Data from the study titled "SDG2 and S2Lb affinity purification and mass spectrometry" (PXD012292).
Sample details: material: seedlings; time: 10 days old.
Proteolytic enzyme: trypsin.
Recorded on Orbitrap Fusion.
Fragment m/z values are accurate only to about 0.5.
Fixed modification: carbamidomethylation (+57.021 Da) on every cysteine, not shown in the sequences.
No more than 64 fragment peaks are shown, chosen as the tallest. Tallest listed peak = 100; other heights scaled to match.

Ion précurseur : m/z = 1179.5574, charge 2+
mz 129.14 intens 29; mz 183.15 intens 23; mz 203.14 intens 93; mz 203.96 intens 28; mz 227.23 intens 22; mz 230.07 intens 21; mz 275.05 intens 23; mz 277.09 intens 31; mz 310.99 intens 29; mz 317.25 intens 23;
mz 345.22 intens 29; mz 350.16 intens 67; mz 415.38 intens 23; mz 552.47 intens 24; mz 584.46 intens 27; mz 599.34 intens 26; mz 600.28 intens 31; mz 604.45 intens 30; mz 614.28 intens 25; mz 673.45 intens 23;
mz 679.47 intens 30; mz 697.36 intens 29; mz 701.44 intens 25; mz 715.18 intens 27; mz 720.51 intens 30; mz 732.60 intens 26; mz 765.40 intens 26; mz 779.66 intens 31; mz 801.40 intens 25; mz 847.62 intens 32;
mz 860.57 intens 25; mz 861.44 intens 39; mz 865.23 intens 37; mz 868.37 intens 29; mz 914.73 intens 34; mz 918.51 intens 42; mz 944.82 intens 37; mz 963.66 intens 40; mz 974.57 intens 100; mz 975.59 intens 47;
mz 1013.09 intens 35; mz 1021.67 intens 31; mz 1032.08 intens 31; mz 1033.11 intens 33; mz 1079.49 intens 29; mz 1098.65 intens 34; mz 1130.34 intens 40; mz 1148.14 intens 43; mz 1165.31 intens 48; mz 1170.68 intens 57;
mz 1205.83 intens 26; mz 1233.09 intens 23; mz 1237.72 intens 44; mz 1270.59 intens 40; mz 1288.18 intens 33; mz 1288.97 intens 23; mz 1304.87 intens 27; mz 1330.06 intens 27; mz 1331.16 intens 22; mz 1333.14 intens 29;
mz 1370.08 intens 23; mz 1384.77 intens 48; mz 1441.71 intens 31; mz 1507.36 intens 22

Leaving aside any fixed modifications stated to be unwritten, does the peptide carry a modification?
Yes, the peptide carries oxidation on M18.

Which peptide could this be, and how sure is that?
1) FEVDIKELPEQIDTSTYM(+15.99)PS (confidence 99%)

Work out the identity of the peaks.
974.57: b8, 203.14: y2, 350.16: y3, 1170.68: parent-H2O²⁺, 1384.77: y12, 975.59: b8 isotope, 861.44: b7, 1441.71: b12, 277.09: b2, 604.45: b5, 732.60: b6, 701.44: y6, 614.28: y5